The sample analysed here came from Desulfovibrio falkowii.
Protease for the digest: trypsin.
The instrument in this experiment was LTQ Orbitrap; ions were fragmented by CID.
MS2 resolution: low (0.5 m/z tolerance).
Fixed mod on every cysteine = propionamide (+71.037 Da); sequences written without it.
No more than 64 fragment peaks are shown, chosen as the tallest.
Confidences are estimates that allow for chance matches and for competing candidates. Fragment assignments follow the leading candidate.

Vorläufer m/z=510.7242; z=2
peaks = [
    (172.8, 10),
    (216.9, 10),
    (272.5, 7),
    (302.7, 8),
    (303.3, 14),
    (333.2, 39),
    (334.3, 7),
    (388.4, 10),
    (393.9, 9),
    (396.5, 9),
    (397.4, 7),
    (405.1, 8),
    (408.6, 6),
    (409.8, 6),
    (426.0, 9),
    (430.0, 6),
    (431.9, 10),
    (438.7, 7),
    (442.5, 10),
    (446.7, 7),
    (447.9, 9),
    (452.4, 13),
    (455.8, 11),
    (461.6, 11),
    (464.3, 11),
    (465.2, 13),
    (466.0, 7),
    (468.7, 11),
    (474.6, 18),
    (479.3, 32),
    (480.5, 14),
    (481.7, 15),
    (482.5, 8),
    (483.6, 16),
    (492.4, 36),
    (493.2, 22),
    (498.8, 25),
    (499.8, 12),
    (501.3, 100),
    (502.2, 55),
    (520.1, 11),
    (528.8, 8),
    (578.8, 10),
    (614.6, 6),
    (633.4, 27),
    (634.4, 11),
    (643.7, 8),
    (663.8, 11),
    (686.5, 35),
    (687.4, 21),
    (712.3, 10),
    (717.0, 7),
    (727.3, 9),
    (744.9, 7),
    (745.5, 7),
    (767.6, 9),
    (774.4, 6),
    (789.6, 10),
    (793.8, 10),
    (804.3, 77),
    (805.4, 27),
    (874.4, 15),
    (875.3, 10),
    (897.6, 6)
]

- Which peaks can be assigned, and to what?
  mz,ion
520.1,y4
633.4,y5 +L
804.3,y7 +GN
501.3,b5
745.5,b7 +ED
874.4,b8 +E
727.3,b7-H2O
634.4,y5 isotope
805.4,y7 isotope
875.3,b8 isotope

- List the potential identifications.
  TDGNLEDEK
Certainty: 0.95